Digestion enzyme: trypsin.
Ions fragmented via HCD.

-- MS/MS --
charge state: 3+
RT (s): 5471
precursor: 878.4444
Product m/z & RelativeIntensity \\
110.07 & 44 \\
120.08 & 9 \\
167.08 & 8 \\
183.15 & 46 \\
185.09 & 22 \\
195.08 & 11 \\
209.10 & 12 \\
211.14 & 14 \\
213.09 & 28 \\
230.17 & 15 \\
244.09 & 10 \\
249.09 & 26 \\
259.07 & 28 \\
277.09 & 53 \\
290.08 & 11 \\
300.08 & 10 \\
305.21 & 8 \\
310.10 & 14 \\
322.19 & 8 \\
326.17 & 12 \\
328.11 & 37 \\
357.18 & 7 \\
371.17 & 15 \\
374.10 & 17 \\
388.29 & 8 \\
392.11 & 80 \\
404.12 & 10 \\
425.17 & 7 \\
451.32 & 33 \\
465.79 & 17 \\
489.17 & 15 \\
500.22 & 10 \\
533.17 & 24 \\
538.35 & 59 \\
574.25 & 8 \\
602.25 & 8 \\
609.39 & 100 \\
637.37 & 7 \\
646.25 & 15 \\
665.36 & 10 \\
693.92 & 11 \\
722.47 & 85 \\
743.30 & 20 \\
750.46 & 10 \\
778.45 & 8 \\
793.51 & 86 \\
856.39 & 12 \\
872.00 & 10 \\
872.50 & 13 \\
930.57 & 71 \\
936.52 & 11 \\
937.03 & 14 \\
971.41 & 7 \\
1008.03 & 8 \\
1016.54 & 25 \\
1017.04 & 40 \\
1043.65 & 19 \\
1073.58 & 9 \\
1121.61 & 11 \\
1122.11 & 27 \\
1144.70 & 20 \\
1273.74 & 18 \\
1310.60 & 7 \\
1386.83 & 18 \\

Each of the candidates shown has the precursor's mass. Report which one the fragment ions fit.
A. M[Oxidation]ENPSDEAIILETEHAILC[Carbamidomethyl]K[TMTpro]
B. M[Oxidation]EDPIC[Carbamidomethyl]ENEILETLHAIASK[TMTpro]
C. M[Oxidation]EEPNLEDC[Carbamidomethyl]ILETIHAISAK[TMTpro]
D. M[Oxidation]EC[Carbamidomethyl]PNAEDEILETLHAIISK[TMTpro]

M[Oxidation]EDPIC[Carbamidomethyl]ENEILETLHAIASK[TMTpro], candidate B.

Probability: 99%
Fragment annotation: y(3) 609.39 | y(5) 793.51 | y(4) 722.47 | b(3) 392.11 | y(6) 930.57 | y(2) 538.35 | b(2) 277.09 | int. PI-CO 183.15 | Imm-H 110.07 | y(15)++ M+1 1017.04 | b(3)-CH4SO 328.11 | y(1) 451.32 | b(2)-H2O 259.07 | b(2)-CH4SO 213.09 | y(17)++ M+1 1122.11 | a(2) 249.09 | y(15)++ 1016.54 | int. C[Carbamidomethyl]ENE 533.17 | y(8) 1144.70 | int. PIC[Carbamidomethyl]ENE 743.30 | y(7) 1043.65 | y(10) 1386.83 | y(9) 1273.74 | b(3)-H2O 374.10 | y(6)++ 465.79 | b(4) 489.17 | int. PIC[Carbamidomethyl] 371.17 | y(14)++ M+1 937.03 | int. PI 211.14 | y(13)++ M+1 872.50 | int. DPI 326.17 | int. HA 209.10 | y(10)++ 693.92 | int. C[Carbamidomethyl]E 290.08 | y(14)++ 936.52 | y(17)++ 1121.61 | int. C[Carbamidomethyl]EN 404.12 | y(13)++ 872.00 | y(11)++ 750.46 | int. PIC[Carbamidomethyl]E 500.22 | int. EN 244.09 | y(15)-NH3++ 1008.03 | whole tag 305.21 | b(5) 602.25 | a(5) 574.25 | int. LHA 322.19 | int. NEI 357.18 | b(4)-CH4SO 425.17 | y(9)++ 637.37